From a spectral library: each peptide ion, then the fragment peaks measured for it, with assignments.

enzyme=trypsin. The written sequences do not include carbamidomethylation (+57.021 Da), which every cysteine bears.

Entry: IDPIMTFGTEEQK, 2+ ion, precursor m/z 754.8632
211.1379 2
312.1009 1
320.6436 1
326.1655 2 b3
329.1424 1
411.2513 3
439.2505 2 b4
443.2203 1
446.1242 1
455.2538 1
533.2463 1 y4
535.2361 1
573.2802 1
578.7662 1
631.8051 1 y11-18^2
632.3030 1 y11-17^2
691.3234 2 y6
693.9832 1
727.3460 1
735.3620 2
758.3419 1
812.4274 2
838.3893 4 y7
939.4374 6 y8
1070.4821 7 y9
1230.6022 4
1280.6085 39 y11
1395.6233 3 y12
1491.7213 3
1509.7238 100
1509.8207 2
Est. probability: 0.99